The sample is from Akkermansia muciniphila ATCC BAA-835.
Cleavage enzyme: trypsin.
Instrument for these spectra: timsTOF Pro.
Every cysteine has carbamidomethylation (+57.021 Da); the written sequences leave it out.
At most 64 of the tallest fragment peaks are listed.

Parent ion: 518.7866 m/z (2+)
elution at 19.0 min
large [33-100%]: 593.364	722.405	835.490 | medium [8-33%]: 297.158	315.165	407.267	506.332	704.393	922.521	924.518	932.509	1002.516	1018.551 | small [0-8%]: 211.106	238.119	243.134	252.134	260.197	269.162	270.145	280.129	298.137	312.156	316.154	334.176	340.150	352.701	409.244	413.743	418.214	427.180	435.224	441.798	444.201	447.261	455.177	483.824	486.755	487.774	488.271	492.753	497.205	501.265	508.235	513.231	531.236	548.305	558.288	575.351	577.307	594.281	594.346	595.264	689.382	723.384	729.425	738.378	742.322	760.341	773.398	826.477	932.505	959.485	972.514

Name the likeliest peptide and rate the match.
NSLESVFLK
Confidence: high, 99%

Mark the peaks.
y6 722.405, y5 593.364, y7 835.490, y3 407.267, y4 506.332, y8 922.521, y6-18 704.393, b3-18 297.158, b3 315.165, y2 260.197, b3-17 298.137, b4-17 427.180, int. SVF 334.176, int. SVFL 447.261, b5-18 513.231, b7-17 760.341, y7-18^2 409.244, b5 531.236, int. LE 243.134, y6-18^2 352.701, y5-18 575.351

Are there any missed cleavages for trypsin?
Count: 0.

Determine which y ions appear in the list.
y2, y3, y4, y5, y6, y7 and y8.

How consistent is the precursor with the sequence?
Since the calculated m/z is 518.7873, the error works out to -1.4 ppm.